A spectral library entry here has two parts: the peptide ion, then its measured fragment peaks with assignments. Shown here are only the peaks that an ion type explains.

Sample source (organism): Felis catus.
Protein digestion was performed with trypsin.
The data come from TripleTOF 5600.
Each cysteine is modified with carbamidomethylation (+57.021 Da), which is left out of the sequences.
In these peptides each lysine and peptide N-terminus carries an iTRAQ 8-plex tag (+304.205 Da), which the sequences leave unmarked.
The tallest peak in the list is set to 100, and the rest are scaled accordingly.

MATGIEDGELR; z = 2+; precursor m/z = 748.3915
175.12 14 y1
288.20 12 y2
305.21 6 tag ion
408.26 5 a1
436.26 10 b1
474.27 21 y4
507.29 6 b2
778.43 4 b5
888.44 6 y8
989.49 6 y9
1022.51 7 b7
1060.53 15 y10
1495.77 100 precursor
Est. probability: 99%

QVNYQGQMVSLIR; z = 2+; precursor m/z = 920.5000
175.12 4 y1
405.28 2 a1
433.27 13 b1
488.33 2 y4
504.34 2 a2
532.34 3 b2
646.38 3 b3
903.51 4 y8
911.98 2 precursor-NH3^2
937.51 2 b5
1031.58 2 y9
1122.58 2 b7
1194.62 2 y10
1253.63 2 b8
1308.68 7 y11
1407.75 3 y12
1840.00 100 precursor
Est. probability: 99%

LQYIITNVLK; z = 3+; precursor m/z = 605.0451
136.08 46 immonium Y
216.10 19 TN internal
315.16 8 TNV internal
390.30 11 a1
418.30 67 b1
451.32 79 y1
518.35 17 a2
546.35 78 b2
564.41 53 y2
663.47 10 y3
681.42 13 a3
709.41 100 b3
777.51 17 y4
794.51 9 a4
822.50 76 b4
935.57 13 b5
1249.74 7 b8
Est. probability: 99%

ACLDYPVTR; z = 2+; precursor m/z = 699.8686
136.08 13 immonium Y
175.12 22 y1
259.14 9 y2-NH3
276.17 7 y2
376.25 23 b1
455.27 9 y4-NH3
472.30 15 y4
536.28 7 b2
649.36 8 b3
750.38 7 y6
764.40 34 b4
927.45 6 b5
1023.49 10 y8
1398.73 100 precursor
Est. probability: 99%

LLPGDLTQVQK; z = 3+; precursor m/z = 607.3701
305.21 34 tag ion
390.30 16 a1
418.29 78 b1
451.32 85 y1
503.38 10 a2
531.37 100 b2
561.36 11 y2-H2O
562.35 27 y2-NH3
579.38 12 y2
678.45 13 y3
789.47 11 y4-NH3
800.48 19 b5
913.55 9 b6
Est. probability: 99%

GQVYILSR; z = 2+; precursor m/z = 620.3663
136.08 9 immonium Y
175.12 13 y1
245.13 5 y2-NH3
362.23 7 b1
490.30 6 b2
561.36 4 a3
589.37 8 b3
611.36 3 precursor-H2O^2
634.36 3 y5-NH3
651.38 3 y5
752.42 6 b4
865.50 5 b5
1239.72 100 precursor
Est. probability: 99%